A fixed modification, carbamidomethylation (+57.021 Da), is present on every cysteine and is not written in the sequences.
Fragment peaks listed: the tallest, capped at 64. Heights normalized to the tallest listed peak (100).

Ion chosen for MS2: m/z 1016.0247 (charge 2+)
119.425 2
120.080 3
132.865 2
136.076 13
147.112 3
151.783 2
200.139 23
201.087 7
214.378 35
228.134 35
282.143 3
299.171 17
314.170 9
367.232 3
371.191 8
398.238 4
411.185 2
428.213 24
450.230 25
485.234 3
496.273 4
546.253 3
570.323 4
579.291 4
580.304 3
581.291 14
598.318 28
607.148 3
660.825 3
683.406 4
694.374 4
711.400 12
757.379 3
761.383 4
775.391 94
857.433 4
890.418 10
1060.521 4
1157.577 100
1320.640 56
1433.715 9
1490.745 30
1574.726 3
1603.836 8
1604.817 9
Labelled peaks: {"450.230": "y4", "775.391": "y7", "890.418": "y8", "1060.521": "y10", "1157.577": "y11", "579.291": "y11 2+", "1320.640": "y12", "660.825": "y12 2+", "1433.715": "y13", "1490.745": "y14", "1603.836": "y15", "228.134": "b2", "299.171": "b3", "428.213": "b4", "598.318": "b6", "711.400": "b7", "757.379": "y7-H2O", "282.143": "b3-NH3", "411.185": "b4-NH3", "580.304": "b6-H2O", "581.291": "b6-NH3", "694.374": "b7-NH3", "857.433": "b8-NH3", "200.139": "a2", "570.323": "a6", "683.406": "a7", "201.087": "int. AE", "314.170": "int. IAE", "371.191": "int. AELG", "136.076": "imm(Y)"}
ID: NIAELGIYPAVDPLDSTSR (99%)
Chemical formula: C89H143N23O31; Mass error: +1.4 ppm; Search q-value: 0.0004; Measured neutral mass: 2030.035 Da; Residues whose order the peaks leave open: N1-I2, A10-V11, P13-D15, S16-R19

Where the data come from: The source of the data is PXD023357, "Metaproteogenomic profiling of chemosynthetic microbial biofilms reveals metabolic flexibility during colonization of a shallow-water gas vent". Recorded for this sample: organism: microbial mat metagenome (Epsilon- and Gammaproteobacteria); material: filamentous microbial biofilm; setting: shallow-water marine gas vent, about 3 m depth; extract: total protein, Laemmli buffer and urea, in-gel trypsin digest; method: label-free nanoLC-MS/MS, C18, Q Exactive HF, data-dependent acquisition. Peptides were produced with trypsin as the protease.